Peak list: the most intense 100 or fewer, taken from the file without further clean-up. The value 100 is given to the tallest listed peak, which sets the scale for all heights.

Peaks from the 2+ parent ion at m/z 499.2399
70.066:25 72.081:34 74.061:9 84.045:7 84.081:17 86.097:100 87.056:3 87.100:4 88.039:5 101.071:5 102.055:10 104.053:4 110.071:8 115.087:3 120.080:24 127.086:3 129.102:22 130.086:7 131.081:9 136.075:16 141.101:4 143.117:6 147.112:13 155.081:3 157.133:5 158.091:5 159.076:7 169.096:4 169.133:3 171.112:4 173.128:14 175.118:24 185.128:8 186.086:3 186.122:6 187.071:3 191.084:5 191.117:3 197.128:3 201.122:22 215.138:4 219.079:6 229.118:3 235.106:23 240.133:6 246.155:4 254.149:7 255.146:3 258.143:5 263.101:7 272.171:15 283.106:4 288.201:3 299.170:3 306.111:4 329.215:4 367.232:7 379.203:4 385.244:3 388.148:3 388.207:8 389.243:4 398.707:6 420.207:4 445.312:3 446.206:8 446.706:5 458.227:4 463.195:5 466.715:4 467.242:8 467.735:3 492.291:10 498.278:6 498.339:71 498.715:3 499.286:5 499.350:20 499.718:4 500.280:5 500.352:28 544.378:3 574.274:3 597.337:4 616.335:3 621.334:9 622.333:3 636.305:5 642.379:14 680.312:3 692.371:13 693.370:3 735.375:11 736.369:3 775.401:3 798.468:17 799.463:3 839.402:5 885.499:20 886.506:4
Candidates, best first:
1) SAM[Oxidation]AEGLFR [99%]
Mods: oxidation on M3
Elemental formula: C42H68N12O14S
Calculated monoisotopic mass: 996.4699 Da
Precursor mass error: -4.6 ppm
Backbone bonds with an ion: 5 of 8
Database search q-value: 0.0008
Fragment annotation:
* 84.045 = immonium E-H2O
* 86.097 = immonium L/I
* 87.100 = immonium L/I+i
* 102.055 = immonium E
* 104.053 = immonium M
* 120.080 = immonium F
* 131.081 = a2
* 158.091 = y1-NH3
* 159.076 = b2
* 175.118 = y1
* 306.111 = b3
* 388.207 = y7-CH4SO^2
* 420.207 = y7^2
* 467.242 = precursor-CH4SO^2
* 492.291 = y4
* 621.334 = y5
* 622.333 = y5+i
* 692.371 = y6
* 693.370 = y6+i
* 839.402 = y7

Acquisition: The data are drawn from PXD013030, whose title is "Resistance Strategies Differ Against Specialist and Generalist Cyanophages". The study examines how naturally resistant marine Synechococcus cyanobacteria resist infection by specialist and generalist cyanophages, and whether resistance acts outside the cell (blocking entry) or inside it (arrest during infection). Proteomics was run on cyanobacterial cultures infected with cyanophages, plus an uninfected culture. Conditions of this sample: organism: Synechococcus; treatment: cyanophage infection. The proteins had been digested by trypsin. For these measurements the instrument was Q Exactive and fragmentation was done by HCD.